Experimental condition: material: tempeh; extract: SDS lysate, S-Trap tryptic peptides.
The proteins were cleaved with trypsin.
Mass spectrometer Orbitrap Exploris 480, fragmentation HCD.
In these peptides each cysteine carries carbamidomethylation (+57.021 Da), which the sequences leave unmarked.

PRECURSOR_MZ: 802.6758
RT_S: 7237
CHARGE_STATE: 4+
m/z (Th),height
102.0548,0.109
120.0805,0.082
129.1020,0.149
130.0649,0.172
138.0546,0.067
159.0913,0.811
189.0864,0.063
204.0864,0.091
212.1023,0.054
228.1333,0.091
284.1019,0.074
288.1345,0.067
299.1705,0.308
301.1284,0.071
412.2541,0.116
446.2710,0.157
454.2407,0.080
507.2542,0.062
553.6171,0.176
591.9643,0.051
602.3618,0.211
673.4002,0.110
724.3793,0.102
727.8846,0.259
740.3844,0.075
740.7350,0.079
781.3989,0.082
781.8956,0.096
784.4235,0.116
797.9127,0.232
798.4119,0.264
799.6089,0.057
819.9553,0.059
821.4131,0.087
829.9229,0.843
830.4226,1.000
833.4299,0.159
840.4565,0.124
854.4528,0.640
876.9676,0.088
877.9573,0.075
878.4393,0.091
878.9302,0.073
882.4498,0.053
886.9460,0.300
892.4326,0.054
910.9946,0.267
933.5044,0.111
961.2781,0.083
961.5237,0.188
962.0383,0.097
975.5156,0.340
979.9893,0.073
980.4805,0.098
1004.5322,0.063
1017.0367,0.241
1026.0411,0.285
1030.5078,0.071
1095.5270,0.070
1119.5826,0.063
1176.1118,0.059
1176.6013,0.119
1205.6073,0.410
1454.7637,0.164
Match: DTPMIGTLAGANSLLNALPEEVIQHTFNLK, probability 60%
Fragment matches:
  102.0548 imm E
  120.0805 imm F
  129.1020 y1-18
  189.0864 a2
  727.8846 y12^2
  784.4235 y13^2
  798.4119 prec-17^4
  819.9553 y14^2
  876.9676 y15^2
  882.4498 b9-18
  933.5044 y16^2
  1454.7637 y12